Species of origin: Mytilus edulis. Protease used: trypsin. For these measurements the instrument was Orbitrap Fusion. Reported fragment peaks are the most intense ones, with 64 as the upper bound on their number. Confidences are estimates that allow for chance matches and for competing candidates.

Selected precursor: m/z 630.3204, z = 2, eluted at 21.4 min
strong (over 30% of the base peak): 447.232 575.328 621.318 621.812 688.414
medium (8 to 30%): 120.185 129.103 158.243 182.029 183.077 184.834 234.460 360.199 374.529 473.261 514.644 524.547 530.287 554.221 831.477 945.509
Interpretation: EANNE(+14.02)LKSANR (0.90)
Modifications: methylation on E5; Molecular formula: C50H86N18O20; Monoisotopic mass: 1258.6266 Da; Matched intensity: 78%; Bonds covered: 7 of 10; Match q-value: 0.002; Protein's organism: Mytilus edulis
Peak identities: 360.199 = y3; 447.232 = y4; 575.328 = y5; 688.414 = y6; 831.477 = y7; 945.509 = y8; 473.261 = y8 2+; 530.287 = y9 2+; 183.077 = b2-H2O; 554.221 = b5-H2O; 621.318 = parent-H2O 2+; 621.812 = parent-NH3 2+